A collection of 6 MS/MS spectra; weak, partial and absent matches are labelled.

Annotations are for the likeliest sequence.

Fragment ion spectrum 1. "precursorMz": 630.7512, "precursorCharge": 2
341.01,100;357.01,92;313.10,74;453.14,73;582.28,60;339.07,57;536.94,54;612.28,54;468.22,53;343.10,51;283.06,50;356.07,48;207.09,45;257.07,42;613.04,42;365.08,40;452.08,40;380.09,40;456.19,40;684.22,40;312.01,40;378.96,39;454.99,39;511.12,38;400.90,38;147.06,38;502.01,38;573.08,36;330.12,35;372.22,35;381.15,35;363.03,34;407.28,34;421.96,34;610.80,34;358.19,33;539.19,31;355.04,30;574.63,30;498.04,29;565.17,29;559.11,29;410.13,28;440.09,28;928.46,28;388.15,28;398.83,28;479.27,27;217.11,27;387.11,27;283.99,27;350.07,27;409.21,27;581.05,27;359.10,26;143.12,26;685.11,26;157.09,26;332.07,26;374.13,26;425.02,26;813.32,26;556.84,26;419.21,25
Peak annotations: 147.06 = y1, 207.09 = a2, 217.11 = b2-H2O, 332.07 = b3-H2O, 350.07 = b3, 456.19 = y7 2+, 468.22 = y4, 479.27 = b4, 684.22 = y6-H3PO4, 813.32 = y7-H3PO4, 928.46 = y8-H3PO4
Proposed sequence: FSDEFS(ph)PSHK
Reliability: 0.95
Modifications: phosphorylation on S6 | Calculated monoisotopic mass: 1259.4860 Da | Measured neutral mass: 1259.488 Da | Order not shown by the fragments: F1-D3, F5-S6, P7-H9

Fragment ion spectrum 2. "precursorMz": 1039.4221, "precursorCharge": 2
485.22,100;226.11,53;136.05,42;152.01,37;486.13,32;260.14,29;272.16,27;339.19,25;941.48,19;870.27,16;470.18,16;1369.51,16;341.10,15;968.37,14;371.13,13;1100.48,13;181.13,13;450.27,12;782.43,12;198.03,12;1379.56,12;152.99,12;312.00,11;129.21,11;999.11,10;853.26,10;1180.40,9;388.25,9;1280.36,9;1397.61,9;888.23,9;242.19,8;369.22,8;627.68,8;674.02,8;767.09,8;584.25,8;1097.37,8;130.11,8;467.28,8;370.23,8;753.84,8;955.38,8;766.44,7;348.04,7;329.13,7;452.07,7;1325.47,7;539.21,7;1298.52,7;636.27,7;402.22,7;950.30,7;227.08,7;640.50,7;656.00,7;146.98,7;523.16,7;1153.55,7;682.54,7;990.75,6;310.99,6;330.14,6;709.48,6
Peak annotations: 129.21 = a1, 146.98 = y1, 242.19 = y2-H2O, 260.14 = y2, 272.16 = b2, 341.10 = b3-H3PO4, 371.13 = y3-NH3, 388.25 = y3, 467.28 = y4-H2O, 470.18 = b4-H3PO4, 485.22 = y4, 486.13 = y4 M+1, 584.25 = y5, 766.44 = b6-H3PO4, 782.43 = y7, 853.26 = b7-H3PO4, 968.37 = b8-H3PO4, 1097.37 = b9-H3PO4, 1325.47 = y12-H2O
Proposed sequence: RDS(ph)ES(ph)ESDETPTVPQLK
Reliability: 0.40
Other contenders: RDS(ph)ESES(ph)DETPTVPQLK (0.35); RDS(ph)ESESDET(ph)PTVPQLK (0.20)
Positional isomers that this scan does not fully resolve.
Measured neutral mass: 2076.830 Da

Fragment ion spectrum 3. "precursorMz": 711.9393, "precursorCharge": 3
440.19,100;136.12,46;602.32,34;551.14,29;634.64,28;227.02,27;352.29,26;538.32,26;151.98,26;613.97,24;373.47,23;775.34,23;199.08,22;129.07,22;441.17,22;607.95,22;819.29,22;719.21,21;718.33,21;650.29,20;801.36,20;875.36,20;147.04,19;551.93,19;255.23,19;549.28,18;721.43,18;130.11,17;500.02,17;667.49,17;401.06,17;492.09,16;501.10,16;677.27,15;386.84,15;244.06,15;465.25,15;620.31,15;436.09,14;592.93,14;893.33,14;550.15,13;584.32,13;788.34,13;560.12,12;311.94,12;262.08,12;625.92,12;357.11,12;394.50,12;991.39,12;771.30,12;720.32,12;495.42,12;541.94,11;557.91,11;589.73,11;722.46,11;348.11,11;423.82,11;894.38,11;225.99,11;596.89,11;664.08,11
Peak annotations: 129.07 = y1-H2O, 147.04 = y1, 244.06 = b2 or y2-H2O, 262.08 = y2, 357.11 = b3, 440.19 = b4-H3PO4, 441.17 = b4-H3PO4 M+1, 492.09 = y4, 538.32 = b4, 549.28 = y5, 650.29 = y6, 718.33 = b6-H2O, 819.29 = b7-H3PO4, 991.39 = y9
Proposed sequence: SRLT(ph)PTT(ph)PESSS(ph)TGTEDK
Reliability: 0.25
Other contenders: SRLT(ph)PTT(ph)PESS(ph)STGTEDK (0.20); SRLT(ph)PTT(ph)PES(ph)SSTGTEDK (0.20); SRLT(ph)PT(ph)TPESSS(ph)TGTEDK (0.10); none of these (0.25)
Positional isomers that this scan does not fully resolve.
Measured neutral mass: 2132.796 Da

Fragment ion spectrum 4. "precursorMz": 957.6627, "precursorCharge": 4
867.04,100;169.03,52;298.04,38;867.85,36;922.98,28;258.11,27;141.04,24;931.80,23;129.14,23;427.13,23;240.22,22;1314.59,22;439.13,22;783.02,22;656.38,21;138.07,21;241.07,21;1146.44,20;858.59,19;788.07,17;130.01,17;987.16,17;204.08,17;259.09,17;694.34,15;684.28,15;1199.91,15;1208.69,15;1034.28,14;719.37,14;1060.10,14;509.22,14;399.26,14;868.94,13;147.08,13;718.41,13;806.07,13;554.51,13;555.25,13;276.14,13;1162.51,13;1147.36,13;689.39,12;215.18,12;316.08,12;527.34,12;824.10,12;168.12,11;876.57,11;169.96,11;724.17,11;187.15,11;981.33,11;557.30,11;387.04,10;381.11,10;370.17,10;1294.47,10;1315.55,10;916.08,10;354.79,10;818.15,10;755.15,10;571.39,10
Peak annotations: 129.14 = y1-H2O, 147.08 = y1, 187.15 = a2, 215.18 = b2, 258.11 = y2-H2O, 276.14 = y2, 316.08 = a3, 439.13 = y3, 509.22 = b9 2+, 694.34 = y6-H3PO4, 718.41 = y13-H3PO4 2+, 783.02 = y14-H3PO4 2+ or y20 3+, 788.07 = b7, 867.04 = y16-H3PO4 2+, 1060.10 = y19-H3PO4 2+, 1146.44 = b10, 1147.36 = b10 M+1, 1162.51 = y10-H3PO4 or y31 3+, 1208.69 = y22-H3PO4 2+ or y21 2+, 1314.59 = b12, 1315.55 = b12 M+1
Proposed sequence: VDEEEGEKTEPAPAEEQEPAEGTDQARLS(ph)ADYEK
Reliability: 0.75
Other contenders: VDEEEGEKTEPAPAEEQEPAEGT(ph)DQARLSADYEK (0.25)
Positional isomers that this scan does not fully resolve.
Measured neutral mass: 3826.622 Da

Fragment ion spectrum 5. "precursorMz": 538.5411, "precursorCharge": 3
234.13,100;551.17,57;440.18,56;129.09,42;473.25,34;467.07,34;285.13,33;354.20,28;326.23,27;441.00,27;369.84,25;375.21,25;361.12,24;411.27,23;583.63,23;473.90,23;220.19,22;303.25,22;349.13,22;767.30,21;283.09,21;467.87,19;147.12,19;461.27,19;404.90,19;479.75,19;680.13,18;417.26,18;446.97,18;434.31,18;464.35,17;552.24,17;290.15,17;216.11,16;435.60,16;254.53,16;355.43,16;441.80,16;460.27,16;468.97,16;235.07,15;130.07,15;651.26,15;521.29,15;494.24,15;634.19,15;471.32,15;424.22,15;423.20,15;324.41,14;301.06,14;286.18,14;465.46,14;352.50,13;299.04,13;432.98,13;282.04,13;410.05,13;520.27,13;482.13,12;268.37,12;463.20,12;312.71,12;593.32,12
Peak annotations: 129.09 = a1 or y1-H2O, 147.12 = y1, 216.11 = y2-H2O, 234.13 = y2, 283.09 = b4 2+ or b6 3+, 285.13 = b2, 349.13 = y3, 354.20 = b3-H3PO4, 375.21 = b6-H3PO4 2+ or y7-H2O 2+, 424.22 = a3 or b6 2+, 551.17 = y5, 552.24 = y5 M+1, 767.30 = y7
Proposed sequence: RKS(ph)LS(ph)DSESDDSK
Reliability: 0.85
Other contenders: RKS(ph)LSDS(ph)ESDDSK (0.10)
Positional isomers that this scan does not fully resolve.
Modifications: phosphorylation on S3 and phosphorylation on S5 | Calculated monoisotopic mass: 1612.6019 Da | Measured neutral mass: 1612.601 Da | Order not shown by the fragments: R1-K2, S3-D6, S7-E8, S9-D10

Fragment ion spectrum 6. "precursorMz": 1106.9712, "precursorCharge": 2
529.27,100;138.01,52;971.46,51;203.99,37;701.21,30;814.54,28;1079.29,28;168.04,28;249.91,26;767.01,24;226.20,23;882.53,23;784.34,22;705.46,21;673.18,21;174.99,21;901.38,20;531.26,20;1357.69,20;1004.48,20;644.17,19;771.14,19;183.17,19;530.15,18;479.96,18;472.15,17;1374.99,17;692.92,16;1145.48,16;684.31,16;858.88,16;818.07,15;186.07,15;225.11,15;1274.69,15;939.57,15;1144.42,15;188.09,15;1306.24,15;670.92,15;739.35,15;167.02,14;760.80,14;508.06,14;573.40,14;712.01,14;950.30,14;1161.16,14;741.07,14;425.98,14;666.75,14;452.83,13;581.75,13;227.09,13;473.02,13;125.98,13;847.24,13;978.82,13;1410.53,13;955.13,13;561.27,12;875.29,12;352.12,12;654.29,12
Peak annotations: no assignments
Proposed sequence: no reliable match
Measured neutral mass: 2211.928 Da

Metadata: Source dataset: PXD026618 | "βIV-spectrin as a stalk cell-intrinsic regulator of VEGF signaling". Source species: Mus musculus. The study asks how the cytoskeletal protein betaIV-spectrin regulates sprouting angiogenesis and VEGF receptor 2 signaling. Proteomes and phosphoproteomes of control and betaIV-spectrin knockdown (shRNA) mouse embryonic endothelial cells were compared by label-free LC-MS/MS. Spectrometer: Orbitrap Fusion Lumos. Fragments were measured at unit resolution, so match them within 0.5 m/z.